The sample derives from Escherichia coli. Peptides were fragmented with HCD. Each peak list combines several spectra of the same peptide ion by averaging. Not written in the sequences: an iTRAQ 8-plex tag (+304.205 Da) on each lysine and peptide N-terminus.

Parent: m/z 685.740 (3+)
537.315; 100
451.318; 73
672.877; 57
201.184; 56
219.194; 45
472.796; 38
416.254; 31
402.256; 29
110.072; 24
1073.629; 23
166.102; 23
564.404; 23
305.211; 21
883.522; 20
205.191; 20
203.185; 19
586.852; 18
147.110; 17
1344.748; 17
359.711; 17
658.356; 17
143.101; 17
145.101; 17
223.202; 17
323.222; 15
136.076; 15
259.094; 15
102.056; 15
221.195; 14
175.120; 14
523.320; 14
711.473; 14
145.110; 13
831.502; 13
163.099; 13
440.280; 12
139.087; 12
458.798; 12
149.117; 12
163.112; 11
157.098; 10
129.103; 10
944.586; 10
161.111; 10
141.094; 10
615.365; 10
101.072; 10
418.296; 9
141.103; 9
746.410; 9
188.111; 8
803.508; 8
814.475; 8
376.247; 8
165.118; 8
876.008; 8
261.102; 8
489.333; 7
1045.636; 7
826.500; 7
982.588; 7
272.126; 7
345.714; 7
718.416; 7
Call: REQLLEVGDFLK (almost certain, 99%)
PTMs: only the fixed ones; Molecular formula: C79[13C]14H155N23[15N]2O26; Explained intensity: 51%; Protein: NADH-quinone oxidoreductase subunit C/D (nuoC, P33599); Location: 50-61; Organism: Escherichia coli
Peak identities:
537.315 b6++
451.318 y1
672.877 b9++
472.796 b5++
416.254 b4++
1073.629 b6
564.404 y2
305.211 whole tag
883.522 y5
586.852 b7++
1344.748 b9
359.711 b3++
102.056 E immonium
711.473 y3
831.502 b4
157.098 int VG
129.103 int VG-CO
944.586 b5
615.365 b8++
101.072 Q immonium
746.410 b10++
803.508 a4
814.475 b4-NH3
1045.636 a6
826.500 y4
982.588 y6
272.126 int VGD
718.416 b3